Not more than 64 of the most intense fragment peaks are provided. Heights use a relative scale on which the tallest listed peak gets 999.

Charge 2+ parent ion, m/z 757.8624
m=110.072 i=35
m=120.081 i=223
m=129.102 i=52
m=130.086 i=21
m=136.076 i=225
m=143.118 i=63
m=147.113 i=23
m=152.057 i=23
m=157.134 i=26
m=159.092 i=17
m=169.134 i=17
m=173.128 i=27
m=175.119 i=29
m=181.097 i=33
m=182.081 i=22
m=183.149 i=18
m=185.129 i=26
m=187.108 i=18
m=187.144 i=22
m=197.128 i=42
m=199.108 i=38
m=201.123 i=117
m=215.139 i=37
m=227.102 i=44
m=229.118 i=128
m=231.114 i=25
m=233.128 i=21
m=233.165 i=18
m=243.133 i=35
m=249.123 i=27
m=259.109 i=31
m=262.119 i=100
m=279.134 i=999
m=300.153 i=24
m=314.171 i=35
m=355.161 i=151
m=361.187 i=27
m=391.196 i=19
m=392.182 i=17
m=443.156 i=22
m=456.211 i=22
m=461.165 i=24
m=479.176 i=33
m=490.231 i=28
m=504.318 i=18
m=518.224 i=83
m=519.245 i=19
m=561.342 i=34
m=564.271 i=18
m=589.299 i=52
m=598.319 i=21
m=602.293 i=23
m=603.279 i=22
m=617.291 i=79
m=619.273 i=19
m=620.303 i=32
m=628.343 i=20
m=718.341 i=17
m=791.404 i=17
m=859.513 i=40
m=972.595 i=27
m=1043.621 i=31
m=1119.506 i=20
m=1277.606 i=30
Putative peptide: FNVSATPEQYVPY (prob. 65%)
Observed mass: 1513.710 Da
Annotation:
Imm-F: 120.081
Imm-Y: 136.076
int VP-CO: 169.134
int TP-H2O: 181.097
y1: 182.081
int VS: 187.108
int VP: 197.128
int TP: 199.108
int PE: 227.102
b2: 262.119
y2: 279.134
int PEQ: 355.161
b3: 361.187
int QYV: 391.196
int TPEQ: 456.211
int PEQY: 518.224
b6-H2O: 602.293
b6-NH3: 603.279
int PEQYV: 617.291
b6: 620.303
b10-H2O: 1119.506

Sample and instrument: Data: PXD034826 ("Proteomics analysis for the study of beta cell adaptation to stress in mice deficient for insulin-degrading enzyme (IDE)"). The sample analysed here came from Mus musculus. Conditions of this sample: strain: NOD; material: pancreatic islets. The enzyme used for digestion was trypsin. Instrument | timsTOF. Peaks come from MaxQuant's processed lists, in which most multiply charged fragments are given as 1+.